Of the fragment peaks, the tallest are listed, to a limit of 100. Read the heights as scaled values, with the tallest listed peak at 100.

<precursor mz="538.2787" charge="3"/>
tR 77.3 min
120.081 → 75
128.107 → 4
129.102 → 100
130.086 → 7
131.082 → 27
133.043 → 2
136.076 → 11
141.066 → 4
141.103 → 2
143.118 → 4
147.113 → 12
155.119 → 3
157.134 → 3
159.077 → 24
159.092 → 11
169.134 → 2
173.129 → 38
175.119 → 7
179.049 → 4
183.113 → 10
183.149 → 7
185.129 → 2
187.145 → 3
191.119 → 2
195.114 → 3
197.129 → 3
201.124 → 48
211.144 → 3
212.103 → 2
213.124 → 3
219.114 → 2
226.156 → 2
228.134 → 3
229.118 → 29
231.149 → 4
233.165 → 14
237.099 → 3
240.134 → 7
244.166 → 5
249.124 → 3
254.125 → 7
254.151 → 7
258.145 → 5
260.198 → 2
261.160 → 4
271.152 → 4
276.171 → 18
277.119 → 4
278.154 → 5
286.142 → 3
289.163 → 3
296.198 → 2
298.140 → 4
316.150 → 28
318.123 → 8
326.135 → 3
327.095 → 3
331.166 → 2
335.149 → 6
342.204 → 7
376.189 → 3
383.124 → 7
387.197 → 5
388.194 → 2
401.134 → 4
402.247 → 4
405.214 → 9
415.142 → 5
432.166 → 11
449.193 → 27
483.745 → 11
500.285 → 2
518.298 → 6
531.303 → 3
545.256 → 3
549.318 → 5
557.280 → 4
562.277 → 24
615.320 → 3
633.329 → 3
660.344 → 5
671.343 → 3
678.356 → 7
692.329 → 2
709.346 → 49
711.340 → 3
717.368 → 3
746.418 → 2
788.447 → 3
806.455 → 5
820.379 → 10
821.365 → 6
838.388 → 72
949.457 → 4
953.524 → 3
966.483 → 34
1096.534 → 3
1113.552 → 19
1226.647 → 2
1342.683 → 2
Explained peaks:
m/z 179.05: y1 +C(+57.02)
m/z 335.15: y2 +R
m/z 449.19: y3 +N
m/z 562.28: y4 +I
m/z 709.35: y5 +F
m/z 838.39: y6 +E
m/z 966.48: y7 +K
m/z 483.75: y7(2+)
m/z 1113.55: y8 +F
m/z 557.28: y8(2+)
m/z 1226.65: y9 +L
m/z 159.08: b2 +AS
m/z 318.12: y2-NH3
m/z 432.17: y3-NH3
m/z 545.26: y4-NH3
m/z 820.38: y6-H2O
m/z 821.37: y6-NH3
m/z 949.46: y7-NH3
m/z 1096.53: y8-NH3
m/z 141.07: b2-H2O
m/z 254.15: b3-H2O
m/z 131.08: a2
m/z 244.17: a3
m/z 173.13: internal-SL-CO
m/z 183.11: internal-SL-H2O
m/z 201.12: internal-SL
m/z 228.13: internal-IN
m/z 229.12: internal-LD
m/z 233.17: internal-LF-CO
m/z 240.13: internal-KE-H2O
m/z 249.12: internal-EF-CO
m/z 258.15: internal-KE
m/z 261.16: internal-LF
m/z 271.15: internal-NR
m/z 276.17: internal-FK
m/z 277.12: internal-EF
m/z 298.14: internal-SLD-H2O
m/z 316.15: internal-SLD
m/z 342.20: internal-LDL
m/z 376.19: internal-DLF
m/z 405.21: internal-FKE
m/z 518.30: internal-LFKE
m/z 531.30: internal-FINR
m/z 120.08: imm. F
m/z 133.04: imm. C(cam)
Putative peptide: ASLDLFKEFINRC(+57.02)
Chance of being right: 99%
Mass error: +3.9 ppm | Intensity explained: 68% | Bond coverage: 10 of 12 | Taxon: Treponema denticola | Precursor neutral mass: 1611.814 Da

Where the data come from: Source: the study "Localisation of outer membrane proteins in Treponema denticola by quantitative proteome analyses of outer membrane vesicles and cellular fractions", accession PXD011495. Sample origin: Treponema denticola ATCC 35405. Proteins were subjected to digestion with trypsin. The spectra come from Q Exactive, and fragmentation was by HCD.